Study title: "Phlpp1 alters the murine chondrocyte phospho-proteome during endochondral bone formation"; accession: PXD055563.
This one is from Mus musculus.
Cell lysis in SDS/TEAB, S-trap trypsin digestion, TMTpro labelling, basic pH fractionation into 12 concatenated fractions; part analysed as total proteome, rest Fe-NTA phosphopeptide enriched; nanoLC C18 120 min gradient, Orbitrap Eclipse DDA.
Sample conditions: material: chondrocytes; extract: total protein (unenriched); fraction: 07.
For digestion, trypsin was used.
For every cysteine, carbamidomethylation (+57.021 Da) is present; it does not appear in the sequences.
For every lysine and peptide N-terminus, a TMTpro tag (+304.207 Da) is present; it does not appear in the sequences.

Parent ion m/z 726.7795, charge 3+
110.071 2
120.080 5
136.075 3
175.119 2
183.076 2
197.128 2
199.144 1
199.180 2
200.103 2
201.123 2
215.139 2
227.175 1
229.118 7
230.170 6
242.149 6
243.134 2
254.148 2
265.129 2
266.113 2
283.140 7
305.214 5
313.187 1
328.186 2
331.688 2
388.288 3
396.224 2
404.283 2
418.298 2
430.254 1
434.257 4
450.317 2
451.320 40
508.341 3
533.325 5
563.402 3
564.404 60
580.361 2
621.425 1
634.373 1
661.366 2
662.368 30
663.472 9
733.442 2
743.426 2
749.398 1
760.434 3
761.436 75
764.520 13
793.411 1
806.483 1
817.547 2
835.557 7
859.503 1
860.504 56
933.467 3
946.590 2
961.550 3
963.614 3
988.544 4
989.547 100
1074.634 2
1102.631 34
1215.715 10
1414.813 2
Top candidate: EVEVVEIIQATVIK (secure)
Mass error: -0.1 ppm; Cleavages seen: 13 of 13; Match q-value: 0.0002; Protein match: Major vault protein (Mvp, Q9EQK5); Location: 156-169; Species: Mus musculus; Residues the ladder does not order: none
Peak annotations: 451.320 [y1 +K], 564.404 [y2 +I], 663.472 [y3 +V], 764.520 [y4 +T], 835.557 [y5 +A], 963.614 [y6 +Q], 434.257 [b1 +E], 533.325 [b2 +V], 662.368 [b3 +E], 761.436 [b4 +V], 860.504 [b5 +V], 989.547 [b6 +E], 1102.631 [b7 +I], 1215.715 [b8 +I], 1414.813 [b10 +QA], 817.547 [y5-H2O], 946.590 [y6-NH3], 743.426 [b4-H2O], 634.373 [a3], 733.442 [a4], 961.550 [a6], 1074.634 [a7], 199.144 [int. VV], 199.180 [int. II-CO], 200.103 [int. QA], 201.123 [int. TV], 215.139 [int. EI-CO], 227.175 [int. II], 229.118 [int. VE], 242.149 [int. IQ], 243.134 [int. EI], 313.187 [int. IQA], 328.186 [int. VEV], 305.214 [tag ion]